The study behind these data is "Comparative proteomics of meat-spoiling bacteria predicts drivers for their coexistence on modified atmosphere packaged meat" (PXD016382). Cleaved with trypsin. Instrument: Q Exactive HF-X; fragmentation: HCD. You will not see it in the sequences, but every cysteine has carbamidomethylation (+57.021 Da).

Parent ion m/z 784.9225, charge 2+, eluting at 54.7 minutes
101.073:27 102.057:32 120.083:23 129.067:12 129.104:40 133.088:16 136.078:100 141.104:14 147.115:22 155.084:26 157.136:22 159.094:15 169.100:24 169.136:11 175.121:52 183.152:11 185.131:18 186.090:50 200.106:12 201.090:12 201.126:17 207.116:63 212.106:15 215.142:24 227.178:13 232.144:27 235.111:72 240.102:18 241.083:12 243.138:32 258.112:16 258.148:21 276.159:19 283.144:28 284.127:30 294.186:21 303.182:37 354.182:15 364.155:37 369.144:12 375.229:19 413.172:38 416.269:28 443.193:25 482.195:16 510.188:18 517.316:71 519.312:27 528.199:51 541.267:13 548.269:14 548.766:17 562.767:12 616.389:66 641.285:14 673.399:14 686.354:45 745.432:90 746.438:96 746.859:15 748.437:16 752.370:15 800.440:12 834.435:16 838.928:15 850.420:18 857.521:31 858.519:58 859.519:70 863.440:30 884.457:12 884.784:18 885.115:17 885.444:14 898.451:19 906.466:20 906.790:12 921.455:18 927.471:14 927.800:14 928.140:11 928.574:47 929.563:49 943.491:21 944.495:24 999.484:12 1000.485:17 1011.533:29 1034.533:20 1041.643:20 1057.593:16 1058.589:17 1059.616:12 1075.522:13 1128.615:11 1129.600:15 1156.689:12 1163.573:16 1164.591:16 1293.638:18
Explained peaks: 147.12 y(1) +K | 276.16 y(2) +E | 375.23 y(3) +V | 673.40 y(6) +NAL | 857.52 y(8) +AI | 1041.64 y(10) +IA | 155.08 b(2) +PG | 284.13 b(3) +E | 413.17 b(4) +E | 528.20 b(5) +D | 641.29 b(6) +I | 129.10 y(1)-H2O | 258.15 y(2)-H2O | 510.19 b(5)-H2O | 102.06 imm. E
Peptide call: PGEEDIAAINALVEK
ID confidence: 90%
Elemental formula: C68H113N17O25 | Calculated mass: 1567.8094 Da | Precursor error: +13.4 ppm | Share of listed intensity explained: 15% | Bond coverage: 10 of 14 | Protein's organism: Brochothrix thermosphacta